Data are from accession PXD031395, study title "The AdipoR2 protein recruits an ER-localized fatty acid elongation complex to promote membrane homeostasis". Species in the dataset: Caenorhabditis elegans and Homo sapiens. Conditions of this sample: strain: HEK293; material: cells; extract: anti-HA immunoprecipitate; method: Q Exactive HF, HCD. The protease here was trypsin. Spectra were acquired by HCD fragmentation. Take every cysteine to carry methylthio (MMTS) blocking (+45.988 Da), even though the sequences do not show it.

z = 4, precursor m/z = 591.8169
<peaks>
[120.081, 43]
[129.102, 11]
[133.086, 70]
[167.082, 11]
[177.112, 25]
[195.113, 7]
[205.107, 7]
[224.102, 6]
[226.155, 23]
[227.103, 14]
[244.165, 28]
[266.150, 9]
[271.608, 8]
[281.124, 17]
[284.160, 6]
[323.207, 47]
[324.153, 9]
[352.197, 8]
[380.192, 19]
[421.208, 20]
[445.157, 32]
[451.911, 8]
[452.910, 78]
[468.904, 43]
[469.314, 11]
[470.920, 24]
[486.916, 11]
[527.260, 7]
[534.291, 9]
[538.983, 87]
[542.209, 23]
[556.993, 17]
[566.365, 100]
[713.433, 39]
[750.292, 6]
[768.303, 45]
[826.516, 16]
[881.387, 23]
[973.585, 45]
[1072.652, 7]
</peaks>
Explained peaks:
  566.365 y5+
  323.207 int. PPK
  768.303 b7+
  973.585 y8+
  120.081 imm. F
  713.433 y6+
  445.157 b4+
  244.165 y2+
  226.155 y2-H2O+
  542.209 b5+
  881.387 b8+
  421.208 int. PPPE
  826.516 y7+
  227.103 int. PE
  469.314 y4+
  129.102 y1-H2O+
  534.291 int. PPPEL
  324.153 int. PPE
  266.150 int. PSV-H2O
  1072.652 y9+
  195.113 int. PP
  750.292 b7-H2O+
  284.160 int. PSV
Call: PTCPPPELLGGPSVFIFPPKPK 0.99
Molecular formula: C113H174N24O27S2 | Precursor mass error: -1.6 ppm | Share of listed intensity explained: 56% | Observed mass: 2363.238 Da | Stretches of unproven order: P1-P4, P6-E7, L9-S13, P19-K20, P21-K22